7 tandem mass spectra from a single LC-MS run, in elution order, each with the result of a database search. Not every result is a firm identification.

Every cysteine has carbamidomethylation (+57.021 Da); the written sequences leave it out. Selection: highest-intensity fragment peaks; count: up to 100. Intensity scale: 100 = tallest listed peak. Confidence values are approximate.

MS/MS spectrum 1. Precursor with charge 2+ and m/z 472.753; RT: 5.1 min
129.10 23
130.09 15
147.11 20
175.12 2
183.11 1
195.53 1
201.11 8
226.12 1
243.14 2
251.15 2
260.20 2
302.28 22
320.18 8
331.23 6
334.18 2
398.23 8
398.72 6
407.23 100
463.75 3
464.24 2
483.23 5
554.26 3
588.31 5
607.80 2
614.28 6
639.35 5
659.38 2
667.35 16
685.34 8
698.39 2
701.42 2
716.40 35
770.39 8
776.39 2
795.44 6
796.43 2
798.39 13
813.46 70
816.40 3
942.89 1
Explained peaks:
147.11  y1 +K
260.20  y2 +L
331.23  y3 +A
659.38  y6 +GRD
716.40  y7 +G
813.46  y8 +P
407.23  y8²⁺
614.28  b6
798.39  b8 +AL
129.10  y1-H2O
130.09  y1-NH3
698.39  y7-H2O
795.44  y8-H2O
796.43  y8-NH3
398.23  y8-H2O²⁺
398.72  y8-NH3²⁺
201.11  a2
463.75  precursor-H2O²⁺
464.24  precursor-NH3²⁺
483.23  internal PGGRD
Peptide candidates:
1. MPGGRDALK - 0.99
Mods: none
Order not fixed by the main ion series: G4-D6

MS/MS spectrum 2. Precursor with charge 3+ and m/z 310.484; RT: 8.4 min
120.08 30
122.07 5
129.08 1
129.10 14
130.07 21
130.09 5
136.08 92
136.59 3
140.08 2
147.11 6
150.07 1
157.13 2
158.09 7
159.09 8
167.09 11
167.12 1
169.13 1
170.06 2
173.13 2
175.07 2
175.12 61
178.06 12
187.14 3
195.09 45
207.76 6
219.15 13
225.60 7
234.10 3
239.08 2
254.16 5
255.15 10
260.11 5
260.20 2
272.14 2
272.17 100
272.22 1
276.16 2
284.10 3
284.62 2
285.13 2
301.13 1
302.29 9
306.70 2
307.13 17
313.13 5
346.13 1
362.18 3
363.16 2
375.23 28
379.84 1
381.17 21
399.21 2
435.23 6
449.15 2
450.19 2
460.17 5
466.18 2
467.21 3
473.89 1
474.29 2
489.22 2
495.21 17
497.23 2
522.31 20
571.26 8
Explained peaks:
175.12  y1 +R
272.17  y2 +P
136.59  y2²⁺
435.23  y3 +Y
195.09  b2 +GH
381.17  b3 +W
495.21  b4 +N
158.09  y1-NH3
254.16  y2-H2O
255.15  y2-NH3
363.16  b3-H2O
167.09  a2
467.21  a4
301.13  internal WN
136.08  immonium Y
159.09  immonium W
Peptide candidates:
1. GHWNYPR - 0.98
Mods: none
Order not fixed by the main ion series: G1-H2

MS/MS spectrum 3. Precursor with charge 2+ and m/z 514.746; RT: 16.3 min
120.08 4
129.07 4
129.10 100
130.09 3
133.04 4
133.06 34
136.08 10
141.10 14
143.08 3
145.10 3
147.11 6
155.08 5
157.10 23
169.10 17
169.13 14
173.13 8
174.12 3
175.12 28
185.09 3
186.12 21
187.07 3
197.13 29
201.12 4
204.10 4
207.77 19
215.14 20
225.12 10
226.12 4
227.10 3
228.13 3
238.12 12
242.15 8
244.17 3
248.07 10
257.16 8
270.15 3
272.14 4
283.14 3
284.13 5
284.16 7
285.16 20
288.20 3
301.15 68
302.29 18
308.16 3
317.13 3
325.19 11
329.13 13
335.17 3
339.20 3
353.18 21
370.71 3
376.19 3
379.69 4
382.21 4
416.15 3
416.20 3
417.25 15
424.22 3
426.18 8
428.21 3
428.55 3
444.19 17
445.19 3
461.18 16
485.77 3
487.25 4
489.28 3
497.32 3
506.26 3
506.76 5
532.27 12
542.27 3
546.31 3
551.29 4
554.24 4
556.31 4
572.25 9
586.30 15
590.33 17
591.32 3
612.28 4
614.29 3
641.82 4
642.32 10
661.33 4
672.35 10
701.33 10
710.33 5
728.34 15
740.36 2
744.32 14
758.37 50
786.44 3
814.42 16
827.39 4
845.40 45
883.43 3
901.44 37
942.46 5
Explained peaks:
133.06  y1 +N
204.10  y2 +A
301.15  y3 +P
461.18  y4 +C
157.10  b2 +GV
285.16  b3 +Q
382.21  b4 +P
728.34  b7 +VSC
187.07  y2-NH3
283.14  y3-H2O
710.33  b7-H2O
129.10  a2
257.16  a3
284.16  internal PVS
325.19  internal VQP
329.13  internal CPA
444.19  internal PVSC
612.28  internal PVSCPA
133.04  immonium C(cam)
Peptide candidates:
1. GVQPVSCPAN - 0.99
Mods: only the fixed ones
Order not fixed by the main ion series: G1-V2, V5-S6

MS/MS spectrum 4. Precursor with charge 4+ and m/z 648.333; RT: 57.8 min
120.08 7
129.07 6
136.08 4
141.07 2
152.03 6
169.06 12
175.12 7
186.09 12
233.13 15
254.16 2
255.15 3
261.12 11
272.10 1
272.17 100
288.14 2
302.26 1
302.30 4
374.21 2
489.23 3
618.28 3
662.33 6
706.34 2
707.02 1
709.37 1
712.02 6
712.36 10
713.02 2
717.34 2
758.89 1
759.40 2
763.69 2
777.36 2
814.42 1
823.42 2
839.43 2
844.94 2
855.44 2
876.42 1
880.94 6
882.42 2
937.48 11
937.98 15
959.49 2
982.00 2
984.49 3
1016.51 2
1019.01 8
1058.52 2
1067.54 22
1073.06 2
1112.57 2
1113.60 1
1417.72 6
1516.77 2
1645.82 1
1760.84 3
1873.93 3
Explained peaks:
175.12  y1 +R
272.17  y2 +P
844.94  y14²⁺
1016.51  y17²⁺ +DEV
1073.06  y18²⁺ +I
186.09  b2 +GQ
254.16  y2-H2O
169.06  b2-NH3
255.15  a3
233.13  internal PY-CO
261.12  internal PY
374.21  internal PYI
489.23  internal PYID
618.28  internal PYIDE
717.34  internal PYIDEV
120.08  immonium F
136.08  immonium Y
Peptide candidates:
1. GQPYIDEVGTFKERIQWVGDPR - 0.90
Mods: none
Order not fixed by the main ion series: G1-Q2, P3-Y4, D6-V8, G9-D20

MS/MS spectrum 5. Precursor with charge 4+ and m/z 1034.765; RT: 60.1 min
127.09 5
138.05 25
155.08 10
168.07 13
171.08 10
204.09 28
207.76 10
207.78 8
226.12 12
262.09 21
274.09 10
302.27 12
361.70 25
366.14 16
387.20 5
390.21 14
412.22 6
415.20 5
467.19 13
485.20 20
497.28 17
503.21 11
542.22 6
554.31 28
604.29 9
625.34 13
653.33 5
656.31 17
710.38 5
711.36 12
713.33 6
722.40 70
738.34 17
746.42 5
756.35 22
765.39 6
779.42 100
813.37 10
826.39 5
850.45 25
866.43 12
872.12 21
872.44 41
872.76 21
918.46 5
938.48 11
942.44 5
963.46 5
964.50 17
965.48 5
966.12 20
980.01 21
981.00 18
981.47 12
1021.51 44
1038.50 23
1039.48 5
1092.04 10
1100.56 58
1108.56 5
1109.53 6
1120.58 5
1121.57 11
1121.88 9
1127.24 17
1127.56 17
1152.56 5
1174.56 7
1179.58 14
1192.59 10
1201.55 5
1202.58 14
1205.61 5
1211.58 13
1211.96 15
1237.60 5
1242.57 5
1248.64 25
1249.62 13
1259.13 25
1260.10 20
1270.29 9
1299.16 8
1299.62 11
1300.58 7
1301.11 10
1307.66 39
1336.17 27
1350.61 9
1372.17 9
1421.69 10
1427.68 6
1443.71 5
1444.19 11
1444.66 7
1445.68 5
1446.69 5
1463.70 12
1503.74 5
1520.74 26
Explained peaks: no assignments
Peptide candidates: unidentified

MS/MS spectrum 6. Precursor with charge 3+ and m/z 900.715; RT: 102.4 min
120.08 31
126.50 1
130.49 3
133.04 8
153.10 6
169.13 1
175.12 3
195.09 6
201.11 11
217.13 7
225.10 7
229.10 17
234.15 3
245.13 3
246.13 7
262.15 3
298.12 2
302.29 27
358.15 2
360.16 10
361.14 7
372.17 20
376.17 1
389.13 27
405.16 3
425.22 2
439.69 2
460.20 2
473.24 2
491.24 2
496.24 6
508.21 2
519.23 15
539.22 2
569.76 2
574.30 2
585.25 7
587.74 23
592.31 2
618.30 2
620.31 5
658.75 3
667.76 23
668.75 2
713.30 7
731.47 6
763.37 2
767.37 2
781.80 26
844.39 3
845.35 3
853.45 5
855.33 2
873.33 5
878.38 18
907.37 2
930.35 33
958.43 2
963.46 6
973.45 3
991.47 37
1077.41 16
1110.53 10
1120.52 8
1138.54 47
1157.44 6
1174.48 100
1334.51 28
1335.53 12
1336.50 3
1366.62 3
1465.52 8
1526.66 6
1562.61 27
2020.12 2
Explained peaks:
175.12  y1 +R
262.15  y2 +S
425.22  y3 +Y
585.25  y4 +C
713.30  y5 +Q
873.33  y6 +C
930.35  y7 +G
1077.41  y8 +F
539.22  y8²⁺
1174.48  y9 +P
587.74  y9²⁺
1334.51  y10 +C
667.76  y10²⁺
1562.61  y12 +PM
781.80  y12²⁺
855.33  y13²⁺ +F
225.10  b2 +SH
372.17  b3 +F
519.23  b4 +F
763.37  b6 +PF
878.38  b7 +D
439.69  b7²⁺
991.47  b8 +L
496.24  b8²⁺
1138.54  b9 +F
618.30  b10²⁺ +P
1366.62  b11 +M
1526.66  b12 +C
245.13  y2-NH3
1157.44  y9-NH3
658.75  y10-H2O²⁺
973.45  b8-H2O
1120.52  b9-H2O
491.24  a4
201.11  internal PM-CO
229.10  internal PM
360.16  internal PFD
389.13  internal PMC
405.16  internal CPF
473.24  internal PFDL
620.31  internal PFDLF
120.08  immonium F
133.04  immonium C(cam)
Peptide candidates:
1. SHFFPFDLFPMCPFGCQCYSR - 0.99
Mods: only the fixed ones
Order not fixed by the main ion series: S1-H2, P5-F6

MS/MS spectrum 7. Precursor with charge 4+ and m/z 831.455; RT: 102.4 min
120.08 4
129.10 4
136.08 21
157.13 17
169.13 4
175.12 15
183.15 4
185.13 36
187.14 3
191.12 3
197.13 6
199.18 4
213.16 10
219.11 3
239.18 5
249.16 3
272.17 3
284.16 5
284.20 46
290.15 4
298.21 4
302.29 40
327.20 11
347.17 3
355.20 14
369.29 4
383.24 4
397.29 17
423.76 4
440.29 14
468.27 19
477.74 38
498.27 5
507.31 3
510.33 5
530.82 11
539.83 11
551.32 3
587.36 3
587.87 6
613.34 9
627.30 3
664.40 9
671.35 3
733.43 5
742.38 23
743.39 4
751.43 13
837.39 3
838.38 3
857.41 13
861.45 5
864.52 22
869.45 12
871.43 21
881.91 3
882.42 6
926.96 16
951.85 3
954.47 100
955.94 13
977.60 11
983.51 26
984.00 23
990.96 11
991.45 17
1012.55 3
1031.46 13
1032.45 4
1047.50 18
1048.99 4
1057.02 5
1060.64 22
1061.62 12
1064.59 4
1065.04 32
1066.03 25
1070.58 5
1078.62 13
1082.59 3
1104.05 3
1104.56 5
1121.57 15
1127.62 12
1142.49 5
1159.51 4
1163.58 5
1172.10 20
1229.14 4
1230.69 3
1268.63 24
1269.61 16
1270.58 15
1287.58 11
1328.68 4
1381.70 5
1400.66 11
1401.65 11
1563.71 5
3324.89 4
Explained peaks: no assignments
Peptide candidates: unidentified
A peptide near this m/z would explain some peaks: LPSGLPVSLLTLYLDNNKISNIPDEYFKR [z=4] - y1 175.12, b4 355.20, y4 613.34, b7 664.40, b9 864.52, y7 954.47, b10 977.60, y10 1268.63

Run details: Derived from Homo sapiens. The sample: material: sural nerve. The digestion used trypsin. Precursors were fragmented using HCD; instrument: Q Exactive HF.